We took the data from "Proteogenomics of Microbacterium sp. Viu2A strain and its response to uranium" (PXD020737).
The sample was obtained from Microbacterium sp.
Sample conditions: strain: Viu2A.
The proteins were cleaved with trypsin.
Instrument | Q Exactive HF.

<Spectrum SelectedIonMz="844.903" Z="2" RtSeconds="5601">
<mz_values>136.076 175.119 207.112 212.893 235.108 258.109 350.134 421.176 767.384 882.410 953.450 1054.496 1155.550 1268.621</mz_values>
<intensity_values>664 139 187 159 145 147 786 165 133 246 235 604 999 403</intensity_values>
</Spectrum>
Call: YADALTTADNVMTFR, very strong
Mods: none | Molecular formula: C73H113N19O25S | Intensity explained: 97% | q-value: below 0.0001 | Protein match: Type I glutamate--ammonia ligase (glnA, A0ACD4BAU1) | Precursor neutral mass: 1687.791 Da | Residues the ladder does not order: Y1-A2, N10-F14
What each peak is:
mz,ion
1155.550,y10
350.134,b3
136.076,immonium Y
1054.496,y9
1268.621,y11
882.410,y7
953.450,y8
207.112,a2
421.176,b4
258.109,int(ADA)
235.108,b2
175.119,y1
767.384,y6